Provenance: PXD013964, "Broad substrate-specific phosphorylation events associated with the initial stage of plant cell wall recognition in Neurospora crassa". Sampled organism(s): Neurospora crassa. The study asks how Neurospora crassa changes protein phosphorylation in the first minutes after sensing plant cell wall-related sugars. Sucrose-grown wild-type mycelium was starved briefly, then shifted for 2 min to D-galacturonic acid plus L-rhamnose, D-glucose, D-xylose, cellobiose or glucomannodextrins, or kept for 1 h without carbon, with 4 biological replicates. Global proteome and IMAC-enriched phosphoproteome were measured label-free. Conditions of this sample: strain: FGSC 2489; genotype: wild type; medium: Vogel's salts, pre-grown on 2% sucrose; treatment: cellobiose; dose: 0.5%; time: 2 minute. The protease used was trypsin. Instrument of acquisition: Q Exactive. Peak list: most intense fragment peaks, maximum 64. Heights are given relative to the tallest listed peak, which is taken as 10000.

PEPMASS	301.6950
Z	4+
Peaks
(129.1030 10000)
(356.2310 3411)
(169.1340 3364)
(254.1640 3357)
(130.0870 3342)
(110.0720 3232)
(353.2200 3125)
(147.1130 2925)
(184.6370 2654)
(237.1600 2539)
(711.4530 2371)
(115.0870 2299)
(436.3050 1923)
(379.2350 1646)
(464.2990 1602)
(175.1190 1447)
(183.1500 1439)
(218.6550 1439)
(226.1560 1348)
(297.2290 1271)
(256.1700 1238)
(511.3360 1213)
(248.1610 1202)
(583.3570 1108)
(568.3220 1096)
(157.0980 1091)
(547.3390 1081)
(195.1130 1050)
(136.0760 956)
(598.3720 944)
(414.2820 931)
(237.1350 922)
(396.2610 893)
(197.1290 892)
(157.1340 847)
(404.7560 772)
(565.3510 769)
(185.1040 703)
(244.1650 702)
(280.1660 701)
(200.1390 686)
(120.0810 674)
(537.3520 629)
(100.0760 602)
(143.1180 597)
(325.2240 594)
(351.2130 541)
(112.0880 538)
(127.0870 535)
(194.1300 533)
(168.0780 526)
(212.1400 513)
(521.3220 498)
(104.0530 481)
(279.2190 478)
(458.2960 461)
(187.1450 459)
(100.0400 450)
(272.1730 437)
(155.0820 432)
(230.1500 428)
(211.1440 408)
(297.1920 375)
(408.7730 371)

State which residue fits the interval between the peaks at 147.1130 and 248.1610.
The gap comes to 101.0480. The residue that fits is threonine (T), residue mass 101.0477.

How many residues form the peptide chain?
11 residues in total.

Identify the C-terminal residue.
Lysine (K)

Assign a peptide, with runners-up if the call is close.
AKPVPPRPITK
Conf.: very high

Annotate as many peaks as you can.
y1 at 147.1130, y2 at 248.1610, y4 at 458.2960, y6 at 711.4530, y6(2+) at 356.2310, y7(2+) at 404.7560, b2 at 200.1390, b3 at 297.1920, b4 at 396.2610, b10(3+) at 353.2200, y1-H2O at 129.1030, y1-NH3 at 130.0870, y2-H2O at 230.1500, b3-NH3 at 280.1660, b4-NH3 at 379.2350, int. KPV at 325.2240, int. PPR at 351.2130, int. PRPI at 464.2990, int. PVPPR at 547.3390, Imm-R-NH3 at 112.0880

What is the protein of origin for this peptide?
Myosin-1 (myo-1, Q7SDM3), residues 972 to 982.